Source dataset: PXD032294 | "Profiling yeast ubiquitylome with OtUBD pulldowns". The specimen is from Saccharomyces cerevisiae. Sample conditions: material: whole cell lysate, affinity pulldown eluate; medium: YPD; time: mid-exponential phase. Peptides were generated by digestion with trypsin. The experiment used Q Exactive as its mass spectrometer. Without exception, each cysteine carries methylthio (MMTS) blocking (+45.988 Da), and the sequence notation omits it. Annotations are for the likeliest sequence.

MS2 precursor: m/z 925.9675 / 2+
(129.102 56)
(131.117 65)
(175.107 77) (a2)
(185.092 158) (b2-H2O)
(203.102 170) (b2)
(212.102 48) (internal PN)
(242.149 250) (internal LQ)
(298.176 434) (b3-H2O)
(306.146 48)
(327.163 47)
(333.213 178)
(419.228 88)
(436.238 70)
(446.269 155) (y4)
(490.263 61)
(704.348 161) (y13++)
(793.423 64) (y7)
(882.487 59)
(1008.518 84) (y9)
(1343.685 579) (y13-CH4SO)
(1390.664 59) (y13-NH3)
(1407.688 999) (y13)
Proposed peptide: TTLQPNSTSQSM[Oxidation]IGTLR
Posterior probability: 0.90
Runners-up: none found
Calculated monoisotopic mass: 1849.9204 Da
Precursor error: +0.0 ppm
Share of listed intensity explained: 83%
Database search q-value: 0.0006
Species: Saccharomyces cerevisiae
Residues the ladder does not order: L3-Q4, P5-T8, S9-Q10, S11-I13, G14-R17